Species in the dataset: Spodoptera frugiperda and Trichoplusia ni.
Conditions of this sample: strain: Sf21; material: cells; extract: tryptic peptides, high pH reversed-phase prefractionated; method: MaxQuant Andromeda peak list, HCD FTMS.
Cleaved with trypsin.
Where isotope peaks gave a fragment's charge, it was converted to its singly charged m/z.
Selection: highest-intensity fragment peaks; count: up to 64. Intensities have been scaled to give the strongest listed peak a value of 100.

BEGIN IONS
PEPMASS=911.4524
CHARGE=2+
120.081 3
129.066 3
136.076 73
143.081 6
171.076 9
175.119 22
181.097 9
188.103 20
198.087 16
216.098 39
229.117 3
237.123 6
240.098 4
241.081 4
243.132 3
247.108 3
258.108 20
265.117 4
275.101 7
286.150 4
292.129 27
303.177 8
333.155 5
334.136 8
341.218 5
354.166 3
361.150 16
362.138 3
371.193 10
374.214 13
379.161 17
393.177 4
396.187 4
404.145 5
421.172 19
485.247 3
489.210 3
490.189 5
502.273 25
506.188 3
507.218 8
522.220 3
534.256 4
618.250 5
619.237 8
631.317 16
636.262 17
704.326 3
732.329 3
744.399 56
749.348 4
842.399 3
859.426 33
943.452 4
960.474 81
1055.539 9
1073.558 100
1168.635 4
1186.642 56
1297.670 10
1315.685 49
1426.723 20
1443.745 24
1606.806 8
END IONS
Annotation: 175.119: y1 +R; 303.177: y2 +Q; 374.214: y3 +A; 502.273: y4 +Q; 631.317: y5 +E; 744.399: y6 +L; 859.426: y7 +D; 960.474: y8 +T; 1073.558: y9 +L; 1186.642: y10 +I; 1315.685: y11 +E; 1443.745: y12 +Q; 1606.806: y13 +Y; 216.098: b2 +NT; 379.161: b3 +Y; 507.218: b4 +Q; 636.262: b5 +E; 749.348: b6 +I; 286.150: y2-NH3; 485.247: y4-NH3; 842.399: y7-NH3; 943.452: y8-NH3; 1055.539: y9-H2O; 1168.635: y10-H2O; 1297.670: y11-H2O; 1426.723: y12-NH3; 198.087: b2-H2O; 361.150: b3-H2O; 362.138: b3-NH3; 489.210: b4-H2O; 490.189: b4-NH3; 618.250: b5-H2O; 619.237: b5-NH3; 188.103: a2; 229.117: int DL; 237.123: int TY-CO; 240.098: int QE-H2O; 243.132: int EI; 247.108: int TY-H2O; 258.108: int QE; 265.117: int TY; 292.129: int YQ; 371.193: int QEI; 393.177: int TYQ; 421.172: int YQE; 522.220: int TYQE; 534.256: int YQEI; 136.076: imm. Y
Rank 1: NTYQEILTDLEQAQR
Confidence: confident, 99%
Modifications: none
Backbone bonds with an ion: 13 of 14
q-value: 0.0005
Neutral mass: 1820.890 Da